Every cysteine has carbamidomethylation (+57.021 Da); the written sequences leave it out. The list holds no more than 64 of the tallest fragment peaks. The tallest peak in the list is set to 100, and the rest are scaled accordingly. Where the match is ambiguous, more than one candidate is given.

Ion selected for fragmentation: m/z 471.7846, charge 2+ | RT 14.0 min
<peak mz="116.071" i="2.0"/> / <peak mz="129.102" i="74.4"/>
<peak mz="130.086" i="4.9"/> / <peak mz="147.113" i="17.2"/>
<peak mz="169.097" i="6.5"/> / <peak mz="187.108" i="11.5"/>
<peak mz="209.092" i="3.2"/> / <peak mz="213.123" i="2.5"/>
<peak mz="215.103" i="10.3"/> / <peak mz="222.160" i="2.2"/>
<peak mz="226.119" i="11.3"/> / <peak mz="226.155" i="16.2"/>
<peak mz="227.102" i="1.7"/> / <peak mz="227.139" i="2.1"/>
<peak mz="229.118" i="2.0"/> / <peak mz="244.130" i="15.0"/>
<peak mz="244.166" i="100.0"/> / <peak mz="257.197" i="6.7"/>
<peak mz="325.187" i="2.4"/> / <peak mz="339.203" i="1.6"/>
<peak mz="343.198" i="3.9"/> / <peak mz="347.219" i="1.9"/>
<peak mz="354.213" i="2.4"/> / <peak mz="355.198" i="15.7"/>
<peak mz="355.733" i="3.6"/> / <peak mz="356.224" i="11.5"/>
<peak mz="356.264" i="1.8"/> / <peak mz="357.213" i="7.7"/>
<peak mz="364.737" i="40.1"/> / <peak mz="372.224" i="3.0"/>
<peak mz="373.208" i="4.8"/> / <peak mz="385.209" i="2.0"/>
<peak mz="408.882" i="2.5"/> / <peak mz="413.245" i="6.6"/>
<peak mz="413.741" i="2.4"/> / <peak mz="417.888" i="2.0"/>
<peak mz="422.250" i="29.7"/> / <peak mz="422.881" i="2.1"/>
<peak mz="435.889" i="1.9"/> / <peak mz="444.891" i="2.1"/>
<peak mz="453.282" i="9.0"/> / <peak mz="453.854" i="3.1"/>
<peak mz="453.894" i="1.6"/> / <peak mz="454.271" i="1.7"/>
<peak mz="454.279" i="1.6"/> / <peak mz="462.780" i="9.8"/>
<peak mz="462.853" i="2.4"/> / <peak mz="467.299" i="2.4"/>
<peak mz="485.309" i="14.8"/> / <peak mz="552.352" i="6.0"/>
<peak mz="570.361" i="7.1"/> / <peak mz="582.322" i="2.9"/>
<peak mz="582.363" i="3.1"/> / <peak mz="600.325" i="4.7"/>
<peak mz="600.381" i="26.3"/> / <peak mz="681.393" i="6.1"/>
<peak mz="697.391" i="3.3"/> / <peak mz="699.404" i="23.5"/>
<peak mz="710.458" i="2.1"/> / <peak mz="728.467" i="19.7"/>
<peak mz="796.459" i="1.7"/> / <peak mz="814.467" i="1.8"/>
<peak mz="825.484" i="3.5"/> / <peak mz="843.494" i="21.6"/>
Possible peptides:
  VDKKVEPK (confidence 99%)
Modifications: none; Error: +0.1 ppm; Backbone bonds with an ion: 6 of 7; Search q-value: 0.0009; Neutral mass: 941.555 Da
Peaks accounted for:
- 129.102: y1-H2O
- 130.086: y1-NH3
- 147.113: y1
- 187.108: a2
- 209.092: internal EP-H2O
- 215.103: b2
- 226.155: y2-H2O
- 227.102: internal EP
- 227.139: y2-NH3
- 229.118: internal VE
- 244.130: internal DK
- 244.166: y2
- 257.197: internal KK
- 325.187: b3-H2O
- 339.203: internal KVE-H2O
- 343.198: b3
- 355.198: y3-H2O
- 355.733: y6-H2O++
- 356.224: y6-NH3++
- 356.264: internal KKV
- 357.213: internal KVE
- 364.737: y6++
- 372.224: internal DKK
- 373.208: y3
- 413.245: y7-H2O++
- 413.741: y7-NH3++
- 422.250: y7++
- 453.282: b4-H2O
- 454.271: b4-NH3
- 462.780: parent-H2O++
- 485.309: internal KKVE
- 552.352: b5-H2O
- 570.361: b5
- 582.363: y5-H2O
- 681.393: b6-H2O
- 699.404: b6
- 710.458: y6-H2O
- 728.467: y6
- 796.459: b7
- 825.484: y7-H2O
- 843.494: y7

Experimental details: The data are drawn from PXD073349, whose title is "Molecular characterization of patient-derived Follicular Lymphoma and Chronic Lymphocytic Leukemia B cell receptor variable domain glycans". The sample comes from Homo sapiens. Experimental condition: material: B cell receptor immunoglobulin (gel band); isotype: IgM. Proteins were proteolysed with trypsin. Acquisition instrument: Orbitrap Exploris 480.